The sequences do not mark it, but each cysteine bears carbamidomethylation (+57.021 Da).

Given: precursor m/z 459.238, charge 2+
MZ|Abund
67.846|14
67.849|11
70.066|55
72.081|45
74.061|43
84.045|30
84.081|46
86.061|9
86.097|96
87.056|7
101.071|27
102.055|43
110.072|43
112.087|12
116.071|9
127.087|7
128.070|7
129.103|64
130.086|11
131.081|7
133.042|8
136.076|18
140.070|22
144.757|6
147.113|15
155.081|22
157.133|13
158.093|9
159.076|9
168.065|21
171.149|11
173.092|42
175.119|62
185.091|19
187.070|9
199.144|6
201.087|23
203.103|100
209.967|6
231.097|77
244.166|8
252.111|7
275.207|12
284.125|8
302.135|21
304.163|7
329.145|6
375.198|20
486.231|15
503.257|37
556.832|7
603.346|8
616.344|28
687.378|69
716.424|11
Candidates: {"TEALQAER": "confident"}
Elemental formula: C37H64N12O15; Monoisotopic mass: 916.4614 Da; Intensity explained: 57%; Bonds covered: 6 of 7; Neutral mass: 916.461 Da; Residues the ladder does not order: T1-E2
Annotation: y1 at 175.119 | y2 at 304.163 | y3 at 375.198 | y4 at 503.257 | y5 at 616.344 | y6 at 687.378 | b2 at 231.097 | b3 at 302.135 | y1-NH3 at 158.093 | y4-NH3 at 486.231 | b3-H2O at 284.125 | a1 at 74.061 | a2 at 203.103 | internal-EA-CO at 173.092 | internal-EA at 201.087 | internal-QAE at 329.145 | Imm-E-H2O at 84.045 | Imm-L/I at 86.097 | Imm-Q at 101.071 | Imm-E at 102.055 | Imm-R-NH3 at 112.087

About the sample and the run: Proteolytic enzyme: trypsin. Tandem mass spectra were obtained on Q Exactive by means of HCD fragmentation.